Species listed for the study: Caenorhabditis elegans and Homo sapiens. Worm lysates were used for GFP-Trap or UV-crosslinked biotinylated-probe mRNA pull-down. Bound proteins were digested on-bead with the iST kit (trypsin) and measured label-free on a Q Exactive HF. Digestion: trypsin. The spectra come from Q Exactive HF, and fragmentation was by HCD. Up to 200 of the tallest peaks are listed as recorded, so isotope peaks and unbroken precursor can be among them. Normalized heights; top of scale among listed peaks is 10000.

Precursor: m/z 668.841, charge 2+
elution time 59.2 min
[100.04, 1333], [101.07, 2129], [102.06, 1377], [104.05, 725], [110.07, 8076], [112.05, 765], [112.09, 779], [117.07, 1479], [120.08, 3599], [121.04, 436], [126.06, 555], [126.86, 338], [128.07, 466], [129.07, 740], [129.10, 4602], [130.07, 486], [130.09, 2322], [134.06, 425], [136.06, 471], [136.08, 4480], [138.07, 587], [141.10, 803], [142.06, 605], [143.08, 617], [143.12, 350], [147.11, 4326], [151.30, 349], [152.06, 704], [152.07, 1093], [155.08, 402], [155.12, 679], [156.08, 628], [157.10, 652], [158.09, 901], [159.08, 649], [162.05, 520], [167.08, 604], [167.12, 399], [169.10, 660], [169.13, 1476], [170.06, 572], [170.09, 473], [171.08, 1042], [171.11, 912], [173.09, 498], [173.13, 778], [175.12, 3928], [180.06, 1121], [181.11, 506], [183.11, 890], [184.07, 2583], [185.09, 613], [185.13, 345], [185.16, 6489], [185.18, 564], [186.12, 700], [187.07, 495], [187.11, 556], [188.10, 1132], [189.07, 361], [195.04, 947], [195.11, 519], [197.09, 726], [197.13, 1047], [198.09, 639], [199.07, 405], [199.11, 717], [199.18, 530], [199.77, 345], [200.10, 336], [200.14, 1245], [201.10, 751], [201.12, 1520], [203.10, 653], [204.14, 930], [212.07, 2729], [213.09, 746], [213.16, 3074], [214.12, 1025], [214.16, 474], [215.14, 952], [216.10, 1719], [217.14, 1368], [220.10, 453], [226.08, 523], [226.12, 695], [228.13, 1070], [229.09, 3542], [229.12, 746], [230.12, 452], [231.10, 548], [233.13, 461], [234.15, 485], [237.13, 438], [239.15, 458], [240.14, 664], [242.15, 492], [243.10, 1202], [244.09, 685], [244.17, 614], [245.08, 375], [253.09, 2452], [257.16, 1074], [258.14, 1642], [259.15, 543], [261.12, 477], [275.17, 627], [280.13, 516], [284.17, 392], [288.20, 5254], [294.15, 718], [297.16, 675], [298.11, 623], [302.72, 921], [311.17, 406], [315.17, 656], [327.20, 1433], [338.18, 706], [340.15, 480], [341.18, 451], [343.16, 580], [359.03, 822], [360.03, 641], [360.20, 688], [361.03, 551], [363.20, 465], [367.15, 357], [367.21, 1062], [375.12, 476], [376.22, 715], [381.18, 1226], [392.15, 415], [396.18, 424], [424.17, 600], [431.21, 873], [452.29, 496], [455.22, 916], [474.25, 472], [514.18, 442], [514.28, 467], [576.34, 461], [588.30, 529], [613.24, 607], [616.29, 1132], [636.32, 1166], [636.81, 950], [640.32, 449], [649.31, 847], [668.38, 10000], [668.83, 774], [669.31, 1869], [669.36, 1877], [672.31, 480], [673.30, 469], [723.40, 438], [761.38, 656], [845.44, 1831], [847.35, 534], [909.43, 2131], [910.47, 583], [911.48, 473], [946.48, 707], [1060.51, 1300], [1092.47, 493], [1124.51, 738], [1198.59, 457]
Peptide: IVNTPYAFHM(+15.99)K
Assignment confidence: very high, 99%
PTMs: oxidation on M10
Calculated monoisotopic mass: 1335.6645 Da
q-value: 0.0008
Source protein: Transmembrane 9 superfamily member (CELE_ZK858.6, B3WFW5)
Species: Caenorhabditis elegans
Residues the ladder does not order: I1-V2, P5-Y6, A7-F8
Fragment matches: {"147.11": "y1", "294.15": "y2", "431.21": "y3", "649.31": "y5", "909.43": "y7", "455.22": "y7^2", "1124.51": "y9", "213.16": "b2", "327.20": "b3", "129.10": "y1-H2O", "130.09": "y1-NH3", "367.21": "y3-CH4SO", "514.28": "y4-CH4SO", "1060.51": "y9-CH4SO", "185.16": "a2", "297.16": "int VNT-H2O", "315.17": "int VNT", "616.29": "int PYAFH", "104.05": "imm M", "110.07": "imm H", "120.08": "imm F", "136.08": "imm Y"}